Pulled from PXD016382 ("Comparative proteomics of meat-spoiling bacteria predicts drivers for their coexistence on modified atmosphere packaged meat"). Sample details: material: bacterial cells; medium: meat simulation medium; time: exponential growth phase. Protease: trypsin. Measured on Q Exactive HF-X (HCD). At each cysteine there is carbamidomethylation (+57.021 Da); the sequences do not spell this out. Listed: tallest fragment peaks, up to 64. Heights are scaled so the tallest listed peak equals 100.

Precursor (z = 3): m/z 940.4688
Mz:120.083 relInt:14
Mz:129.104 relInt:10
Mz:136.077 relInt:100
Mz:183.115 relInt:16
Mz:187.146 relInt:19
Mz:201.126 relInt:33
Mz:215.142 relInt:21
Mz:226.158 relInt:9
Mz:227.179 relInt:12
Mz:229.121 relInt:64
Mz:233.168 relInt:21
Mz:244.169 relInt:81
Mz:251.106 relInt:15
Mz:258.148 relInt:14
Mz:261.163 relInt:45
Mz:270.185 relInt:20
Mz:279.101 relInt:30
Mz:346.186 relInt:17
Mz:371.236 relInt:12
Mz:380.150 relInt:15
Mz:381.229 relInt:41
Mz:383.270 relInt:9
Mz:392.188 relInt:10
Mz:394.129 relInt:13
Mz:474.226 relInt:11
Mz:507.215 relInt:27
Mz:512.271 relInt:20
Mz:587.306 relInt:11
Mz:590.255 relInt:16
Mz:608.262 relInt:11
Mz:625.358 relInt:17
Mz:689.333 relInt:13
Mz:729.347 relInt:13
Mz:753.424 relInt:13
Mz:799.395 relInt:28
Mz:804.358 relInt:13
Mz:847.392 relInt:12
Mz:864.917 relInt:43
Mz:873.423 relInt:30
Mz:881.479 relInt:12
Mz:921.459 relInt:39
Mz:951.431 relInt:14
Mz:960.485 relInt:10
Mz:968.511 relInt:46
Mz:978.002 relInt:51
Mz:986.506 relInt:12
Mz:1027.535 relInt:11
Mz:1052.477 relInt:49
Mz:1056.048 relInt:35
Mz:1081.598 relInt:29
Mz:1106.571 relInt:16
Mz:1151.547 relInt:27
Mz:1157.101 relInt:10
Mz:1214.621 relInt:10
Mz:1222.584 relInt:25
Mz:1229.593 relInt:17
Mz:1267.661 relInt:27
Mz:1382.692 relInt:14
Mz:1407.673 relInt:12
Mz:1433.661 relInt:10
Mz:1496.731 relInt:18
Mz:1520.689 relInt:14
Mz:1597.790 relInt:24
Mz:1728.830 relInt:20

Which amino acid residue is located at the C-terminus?
Lysine, symbol K.

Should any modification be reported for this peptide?
Negative.

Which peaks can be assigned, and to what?
244.169: y2 +PK; 381.229: y3 +H; 512.271: y4 +M; 625.358: y5 +L; 753.424: y6 +Q; 881.479: y7 +Q; 968.511: y8 +S; 1081.598: y9 +L; 1267.661: y11 +GE; 1382.692: y12 +D; 1496.731: y13 +N; 1597.790: y14 +T; 799.395: y14^2+; 1728.830: y15 +M; 864.917: y15^2+; 921.459: y16^2+ +I; 978.002: y17^2+ +L; 1027.535: y18^2+ +V; 1056.048: y19^2+ +G; 1106.571: y20^2+ +T; 1157.101: y21^2+ +T; 1214.621: y22^2+ +D; 229.121: b2 +LD; 392.188: b3 +Y; 507.215: b4 +D; 608.262: b5 +T; 129.104: y1-H2O; 226.158: y2-H2O; 590.255: b5-H2O; 847.392: b8-H2O; 960.485: b9-H2O; 201.126: a2; 227.179: int. LI; 251.106: int. DY-CO; 258.148: int. TGV; 270.185: int. GVL; 279.101: int. DY; 371.236: int. TGVL; 380.150: int. YDT; 383.270: int. GVLI; 394.129: int. DYD; 136.077: Y immonium

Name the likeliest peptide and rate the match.
LDYDTTGVLIMTNDGELSQQLMHPK [99%]
Probably mixed in: TLEEGQAVTFDVEDGNR (2+), giving 215.142: b2; 346.186: y3; 689.333: y6; 729.347: b7; 804.358: y7; 951.431: y8; 1052.477: y9; 1151.547: y10; 1222.584: y11; 1407.673: y13